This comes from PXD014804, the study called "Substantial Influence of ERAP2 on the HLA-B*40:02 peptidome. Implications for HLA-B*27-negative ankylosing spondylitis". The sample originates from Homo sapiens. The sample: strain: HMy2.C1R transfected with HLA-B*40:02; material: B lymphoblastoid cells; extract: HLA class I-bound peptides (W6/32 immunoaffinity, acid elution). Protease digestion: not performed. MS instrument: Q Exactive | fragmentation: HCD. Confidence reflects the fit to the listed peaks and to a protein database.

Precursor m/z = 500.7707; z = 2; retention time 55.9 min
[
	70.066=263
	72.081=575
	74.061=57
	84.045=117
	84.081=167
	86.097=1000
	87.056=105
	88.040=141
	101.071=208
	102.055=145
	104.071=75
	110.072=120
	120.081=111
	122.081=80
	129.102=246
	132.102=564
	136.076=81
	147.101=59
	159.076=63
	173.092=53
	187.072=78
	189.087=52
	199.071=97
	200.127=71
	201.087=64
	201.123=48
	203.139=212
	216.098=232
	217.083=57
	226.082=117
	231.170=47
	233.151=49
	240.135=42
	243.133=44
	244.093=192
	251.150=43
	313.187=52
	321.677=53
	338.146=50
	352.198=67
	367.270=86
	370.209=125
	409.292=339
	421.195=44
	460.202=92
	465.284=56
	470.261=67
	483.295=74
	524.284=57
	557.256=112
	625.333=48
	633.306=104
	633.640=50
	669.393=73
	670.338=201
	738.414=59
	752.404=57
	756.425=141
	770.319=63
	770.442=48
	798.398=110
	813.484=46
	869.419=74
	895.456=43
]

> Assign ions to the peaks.
132.102: y1, 203.139: y2, 460.202: b4, 557.256: b5, 670.338: b6, 798.398: b7, 313.187: y3-H2O, 240.135: b2-H2O, 70.066: Imm-P, 84.045: Imm-E-H2O, 84.081: Imm-K-NH3, 86.097: Imm-L/I, 88.040: Imm-D, 101.071: Imm-Q, 102.055: Imm-E

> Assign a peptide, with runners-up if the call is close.
  KESDPIQAL (prob. 99%)

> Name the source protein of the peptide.
Zinc finger and SCAN domain-containing protein 5A (ZSCAN5A, Q9BUG6), residues 54 to 62 (shared; other genes: 1).

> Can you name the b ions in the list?
b4, b5, b6 and b7.

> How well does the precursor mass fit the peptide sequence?
Taking 500.7691 as the calculated m/z, the error equals +3.2 ppm.

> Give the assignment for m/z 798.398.
Identity of m/z 798.398: b7 - the first 7 residues (KESDPIQ), charge 1+.